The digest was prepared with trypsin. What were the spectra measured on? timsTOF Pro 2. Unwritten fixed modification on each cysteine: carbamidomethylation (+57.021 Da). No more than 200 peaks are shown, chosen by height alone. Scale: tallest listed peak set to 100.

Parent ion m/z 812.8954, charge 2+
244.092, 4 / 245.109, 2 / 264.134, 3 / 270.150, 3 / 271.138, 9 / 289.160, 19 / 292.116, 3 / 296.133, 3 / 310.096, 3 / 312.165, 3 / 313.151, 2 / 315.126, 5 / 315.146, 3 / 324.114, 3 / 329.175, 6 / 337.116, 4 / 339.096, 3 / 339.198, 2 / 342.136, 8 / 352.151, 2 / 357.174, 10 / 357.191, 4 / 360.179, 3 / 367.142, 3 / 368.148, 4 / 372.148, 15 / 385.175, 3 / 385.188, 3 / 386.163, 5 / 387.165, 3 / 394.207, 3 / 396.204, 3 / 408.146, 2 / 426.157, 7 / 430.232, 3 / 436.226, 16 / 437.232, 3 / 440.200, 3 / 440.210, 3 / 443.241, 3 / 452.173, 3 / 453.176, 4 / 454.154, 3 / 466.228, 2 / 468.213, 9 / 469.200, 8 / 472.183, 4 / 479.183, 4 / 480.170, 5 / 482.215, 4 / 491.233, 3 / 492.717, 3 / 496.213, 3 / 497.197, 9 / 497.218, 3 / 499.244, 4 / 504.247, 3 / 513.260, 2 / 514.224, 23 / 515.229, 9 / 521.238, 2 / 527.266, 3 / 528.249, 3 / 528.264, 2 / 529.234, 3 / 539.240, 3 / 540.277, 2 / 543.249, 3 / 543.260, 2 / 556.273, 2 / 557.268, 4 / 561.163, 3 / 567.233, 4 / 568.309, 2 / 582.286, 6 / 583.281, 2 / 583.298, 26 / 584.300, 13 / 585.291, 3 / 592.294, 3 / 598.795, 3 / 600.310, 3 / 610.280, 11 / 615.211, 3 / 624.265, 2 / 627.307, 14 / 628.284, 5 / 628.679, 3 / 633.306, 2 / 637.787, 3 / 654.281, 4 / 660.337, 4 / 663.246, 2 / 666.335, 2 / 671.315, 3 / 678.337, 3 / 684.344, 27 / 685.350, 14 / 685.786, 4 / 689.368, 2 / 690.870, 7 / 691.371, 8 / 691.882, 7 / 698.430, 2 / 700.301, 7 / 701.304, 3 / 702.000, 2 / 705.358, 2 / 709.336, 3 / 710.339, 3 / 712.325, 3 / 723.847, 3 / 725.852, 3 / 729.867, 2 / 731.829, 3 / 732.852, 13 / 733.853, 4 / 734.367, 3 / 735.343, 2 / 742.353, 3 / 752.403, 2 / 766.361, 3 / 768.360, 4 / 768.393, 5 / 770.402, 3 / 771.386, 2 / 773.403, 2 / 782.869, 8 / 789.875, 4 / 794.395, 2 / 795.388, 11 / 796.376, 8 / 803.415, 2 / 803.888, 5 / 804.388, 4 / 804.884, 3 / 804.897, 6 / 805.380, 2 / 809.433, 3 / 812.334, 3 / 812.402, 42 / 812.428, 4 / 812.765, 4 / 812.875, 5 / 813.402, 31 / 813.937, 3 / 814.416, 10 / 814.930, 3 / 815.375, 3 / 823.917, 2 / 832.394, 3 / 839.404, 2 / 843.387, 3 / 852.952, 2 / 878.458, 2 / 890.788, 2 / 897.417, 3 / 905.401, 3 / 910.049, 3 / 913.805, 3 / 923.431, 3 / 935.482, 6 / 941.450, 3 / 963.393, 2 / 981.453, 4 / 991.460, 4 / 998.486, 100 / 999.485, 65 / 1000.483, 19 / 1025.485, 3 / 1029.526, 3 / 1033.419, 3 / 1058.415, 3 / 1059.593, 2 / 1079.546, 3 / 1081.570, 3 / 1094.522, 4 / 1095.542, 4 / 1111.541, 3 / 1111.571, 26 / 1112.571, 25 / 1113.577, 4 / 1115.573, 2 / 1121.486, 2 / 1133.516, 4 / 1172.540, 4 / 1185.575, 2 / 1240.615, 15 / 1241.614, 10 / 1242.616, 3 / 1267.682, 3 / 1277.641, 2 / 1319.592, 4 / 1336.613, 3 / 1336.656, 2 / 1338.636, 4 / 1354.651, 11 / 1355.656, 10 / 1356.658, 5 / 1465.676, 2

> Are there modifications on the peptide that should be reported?
The answer is no.

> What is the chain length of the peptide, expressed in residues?
Residue count: 14.

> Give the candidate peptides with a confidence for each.
AAQNEIWQTFFGGR (confidence 99%)

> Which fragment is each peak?
internal NE: 244.09
b3: 271.14
y3: 289.16
internal WQ: 315.15
internal NEI: 357.17
b4-NH3: 368.15
internal QNE: 372.15
b4: 385.19
y4: 436.23
y4+i: 437.23
y8-NH3²⁺: 491.23
b5-H2O: 496.21
b5-NH3: 497.20
b5: 514.22
b5+i: 515.23
internal EIWQ: 557.27
y5: 583.30
y5+i: 584.30
b6-NH3: 610.28
b6: 627.31
y6-H2O: 666.34
y6: 684.34
y6+i: 685.35
y12-H2O²⁺: 732.85
y13-H2O²⁺: 768.36
y7-H2O: 794.40
b7-H2O: 795.39
b7-NH3: 796.38
parent-H2O²⁺: 803.89
parent-H2O²⁺+i: 804.39
parent-H2O²⁺+2i: 804.88
parent-H2O²⁺+3i: 805.38
b8-H2O: 923.43
b8: 941.45
y8-NH3: 981.45
y8: 998.49
y8+i: 999.49
y8+2i: 1000.48
b9-NH3: 1025.49
y9-NH3: 1094.52
y9: 1111.57
y9+i: 1112.57
y9+2i: 1113.58
b10-NH3: 1172.54
y10: 1240.62
y10+i: 1241.61
y10+2i: 1242.62
b11-NH3: 1319.59
b11: 1336.61
y11-H2O: 1336.66
y11: 1354.65
y11+i: 1355.66
y11+2i: 1356.66
y12-NH3: 1465.68

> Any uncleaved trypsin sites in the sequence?
It has none.

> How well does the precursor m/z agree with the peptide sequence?
Theory gives m/z 812.8970; the error is then -1.9 ppm.